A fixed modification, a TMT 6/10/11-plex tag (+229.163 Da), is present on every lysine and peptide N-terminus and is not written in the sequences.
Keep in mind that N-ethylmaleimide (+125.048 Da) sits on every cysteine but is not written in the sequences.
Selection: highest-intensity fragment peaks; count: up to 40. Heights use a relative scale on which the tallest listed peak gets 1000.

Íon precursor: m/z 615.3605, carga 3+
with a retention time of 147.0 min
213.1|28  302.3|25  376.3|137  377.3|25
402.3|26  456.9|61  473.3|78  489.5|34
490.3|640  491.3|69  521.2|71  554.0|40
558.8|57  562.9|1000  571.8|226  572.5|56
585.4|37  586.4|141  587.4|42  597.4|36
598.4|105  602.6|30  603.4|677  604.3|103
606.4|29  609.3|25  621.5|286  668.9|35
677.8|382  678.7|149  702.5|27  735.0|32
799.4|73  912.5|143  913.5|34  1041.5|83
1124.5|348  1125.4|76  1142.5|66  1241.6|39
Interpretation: LVECLETVLNK - 99%
Monoisotopic mass: 1843.0531 Da; Mass error: +3.6 ppm; Backbone bonds with an ion: 7 of 10; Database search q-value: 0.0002; From protein: AP-2 complex subunit alpha-1 (Ap2a1, P17426); Position in protein: 280-290; Taxon: Mus musculus; Neutral mass: 1843.060 Da; Residues the ladder does not order: L1-C4
Annotated peaks:
213.1|28(none)  302.3|25(y3++)  376.3|137(y1)  377.3|25(y1 13C)
402.3|26(y5++)  456.9|61(b5++)  473.3|78(y2-NH3)  489.5|34(none)
490.3|640(y2)  491.3|69(y2 13C)  521.2|71(b6++)  554.0|40(none)
558.8|57(none)  562.9|1000(b7-H2O++)  571.8|226(b7++)  572.5|56(none)
585.4|37(y3-H2O)  586.4|141(y3-NH3)  587.4|42(y3-NH3 13C)  597.4|36(none)
598.4|105(none)  602.6|30(none)  603.4|677(y3)  604.3|103(y3 13C)
606.4|29(none)  609.3|25(precursor-H2O+++)  621.5|286(b8++)  668.9|35(b9-H2O++)
677.8|382(b9++)  678.7|149(none)  702.5|27(y4)  735.0|32(b10++)
799.4|73(b4)  912.5|143(b5)  913.5|34(b5 13C)  1041.5|83(b6)
1124.5|348(b7-H2O)  1125.4|76(b7-H2O 13C)  1142.5|66(b7)  1241.6|39(b8)

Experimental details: The sample was prepared from Mus musculus. The digesting enzyme was trypsin. Run on LTQ Orbitrap Velos, fragmented with CID. Fragments were measured at unit resolution, so match them within 0.5 m/z.